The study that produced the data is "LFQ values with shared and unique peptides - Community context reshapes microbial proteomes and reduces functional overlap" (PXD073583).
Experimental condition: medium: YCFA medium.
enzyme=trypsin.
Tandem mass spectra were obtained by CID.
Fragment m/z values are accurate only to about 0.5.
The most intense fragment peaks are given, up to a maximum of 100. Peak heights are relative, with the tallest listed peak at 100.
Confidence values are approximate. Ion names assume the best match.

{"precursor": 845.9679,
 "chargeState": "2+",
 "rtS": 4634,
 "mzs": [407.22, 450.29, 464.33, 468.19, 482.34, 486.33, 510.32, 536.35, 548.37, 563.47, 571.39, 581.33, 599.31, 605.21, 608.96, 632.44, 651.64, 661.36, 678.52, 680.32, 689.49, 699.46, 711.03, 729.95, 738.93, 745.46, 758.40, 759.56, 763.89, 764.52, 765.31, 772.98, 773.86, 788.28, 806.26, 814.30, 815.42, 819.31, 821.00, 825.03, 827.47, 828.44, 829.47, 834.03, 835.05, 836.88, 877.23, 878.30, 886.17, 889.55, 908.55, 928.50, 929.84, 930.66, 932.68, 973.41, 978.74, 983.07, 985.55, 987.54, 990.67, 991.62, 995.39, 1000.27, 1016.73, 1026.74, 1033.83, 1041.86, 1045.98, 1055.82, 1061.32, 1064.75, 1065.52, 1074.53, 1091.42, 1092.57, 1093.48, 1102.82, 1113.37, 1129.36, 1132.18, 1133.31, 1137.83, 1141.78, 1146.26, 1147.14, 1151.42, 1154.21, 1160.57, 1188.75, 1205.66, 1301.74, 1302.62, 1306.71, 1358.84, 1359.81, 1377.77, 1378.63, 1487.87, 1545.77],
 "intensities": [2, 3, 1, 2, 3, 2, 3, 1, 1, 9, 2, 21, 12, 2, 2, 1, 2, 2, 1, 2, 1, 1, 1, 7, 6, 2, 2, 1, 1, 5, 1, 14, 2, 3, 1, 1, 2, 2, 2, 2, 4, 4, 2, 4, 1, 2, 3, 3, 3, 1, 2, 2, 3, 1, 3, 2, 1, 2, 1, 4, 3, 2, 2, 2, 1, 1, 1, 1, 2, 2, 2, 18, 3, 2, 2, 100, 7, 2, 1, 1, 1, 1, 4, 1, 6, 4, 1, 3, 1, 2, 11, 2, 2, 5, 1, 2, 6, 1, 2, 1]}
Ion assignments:
b_5-H2O 468.19
b_6-H2O 581.33
b_6 599.31
y_14-H2O^2 729.95
y_14^2 738.93
y_7 745.46
b_9-H2O 928.50
y_9 995.39
y_10 1092.57
y_10+i 1093.48
y_11 1205.66
y_12 1306.71
y_13-H2O 1359.81
y_13 1377.77
y_13+i 1378.63
Peptide call: TLVATLPSYLDALEGK
ID confidence: 0.99
Alternatives: -
Calculated mass: 1689.9189 Da | Mass error: +1.4 ppm | Explained intensity: 47% | Bond coverage: 7 of 15 | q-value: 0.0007 | Source protein: Protein translocase subunit SecA (secA, A0A1M5ZS08) | Protein positions: 107-122 | Precursor neutral mass: 1689.921 Da | Residues the ladder does not order: T1-L2, S8-Y9, L10-K16